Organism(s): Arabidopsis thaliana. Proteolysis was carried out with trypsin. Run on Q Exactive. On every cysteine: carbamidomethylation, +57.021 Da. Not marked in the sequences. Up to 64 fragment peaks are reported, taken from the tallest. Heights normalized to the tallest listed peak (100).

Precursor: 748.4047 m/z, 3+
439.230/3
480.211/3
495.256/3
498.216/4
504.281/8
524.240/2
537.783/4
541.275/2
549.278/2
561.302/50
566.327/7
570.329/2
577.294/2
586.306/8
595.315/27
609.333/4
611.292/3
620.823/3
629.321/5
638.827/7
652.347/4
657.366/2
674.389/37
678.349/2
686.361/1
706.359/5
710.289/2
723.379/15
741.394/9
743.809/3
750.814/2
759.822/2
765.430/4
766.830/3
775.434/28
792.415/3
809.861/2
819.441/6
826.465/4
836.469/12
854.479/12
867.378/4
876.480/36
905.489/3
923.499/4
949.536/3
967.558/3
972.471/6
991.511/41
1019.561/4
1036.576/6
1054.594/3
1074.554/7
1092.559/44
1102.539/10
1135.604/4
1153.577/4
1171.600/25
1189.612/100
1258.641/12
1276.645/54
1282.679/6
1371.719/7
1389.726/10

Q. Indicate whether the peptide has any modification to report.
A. No modifications to list.

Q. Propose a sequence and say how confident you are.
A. LNGINAASLLSPTDTTLGSIER, very high

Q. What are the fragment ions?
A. 495.256 (b5-NH3), 504.281 (y4), 537.783 (y10-H2O++), 561.302 (y5), 586.306 (y11-H2O++), 595.315 (y11++), 629.321 (int PTDTTL), 638.827 (y12++), 657.366 (y6-NH3), 674.389 (y6), 686.361 (y13-H2O++), 723.379 (b8-H2O), 741.394 (b8), 775.434 (y7), 836.469 (b9-H2O), 854.479 (b9), 876.480 (y8), 967.558 (b10), 991.511 (y9), 1036.576 (b11-H2O), 1054.594 (b11), 1074.554 (y10-H2O), 1092.559 (y10), 1171.600 (y11-H2O), 1189.612 (y11), 1258.641 (y12-H2O), 1276.645 (y12), 1371.719 (y13-H2O), 1389.726 (y13)

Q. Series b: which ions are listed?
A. b8, b9, b10 and b11.

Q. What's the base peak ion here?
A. The ion y11 gives the peak at m/z 1189.612; it corresponds to the last 11 residues (PTDTTLGSIER), charge 1+.

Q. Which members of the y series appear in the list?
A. y4, y5, y6, y7, y8, y9, y10, y11, y12 and y13.

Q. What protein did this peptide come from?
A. A_TM021B04.11 protein (A_TM021B04.11, O04645), residues 96 to 117; number of other genes with the same peptide: 4.